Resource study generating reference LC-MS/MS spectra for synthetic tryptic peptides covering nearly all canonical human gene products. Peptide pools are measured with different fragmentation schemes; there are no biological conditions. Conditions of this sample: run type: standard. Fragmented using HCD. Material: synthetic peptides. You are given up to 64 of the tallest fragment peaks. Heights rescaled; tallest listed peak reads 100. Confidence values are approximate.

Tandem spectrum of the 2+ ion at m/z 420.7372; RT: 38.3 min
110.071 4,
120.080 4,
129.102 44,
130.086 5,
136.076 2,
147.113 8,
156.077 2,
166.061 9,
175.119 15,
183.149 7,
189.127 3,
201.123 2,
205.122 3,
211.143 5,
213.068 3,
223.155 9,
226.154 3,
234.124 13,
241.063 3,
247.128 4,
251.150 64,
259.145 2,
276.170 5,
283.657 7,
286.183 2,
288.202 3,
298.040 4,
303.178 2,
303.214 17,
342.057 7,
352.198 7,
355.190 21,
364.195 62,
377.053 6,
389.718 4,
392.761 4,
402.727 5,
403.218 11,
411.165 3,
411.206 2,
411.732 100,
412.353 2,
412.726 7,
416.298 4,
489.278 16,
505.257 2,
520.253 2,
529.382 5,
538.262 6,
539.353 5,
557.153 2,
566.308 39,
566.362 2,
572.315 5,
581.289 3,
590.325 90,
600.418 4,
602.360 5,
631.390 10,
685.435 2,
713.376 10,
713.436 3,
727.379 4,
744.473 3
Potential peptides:
* LHTGEKR 95%
Modifications: none
Chemical formula: C35H61N13O11
Precursor error: -1.8 ppm
Share of listed intensity explained: 59%
Backbone bonds with an ion: 5 of 6
Fragment matches:
110.071  H immonium
175.119  y1
223.155  a2
251.150  b2
303.214  y2
352.198  b3
355.190  y6-H2O^2+
364.195  y6^2+
411.732  parent-H2O^2+
489.278  y4
520.253  b5-H2O
538.262  b5
572.315  y5-H2O
590.325  y5
727.379  y6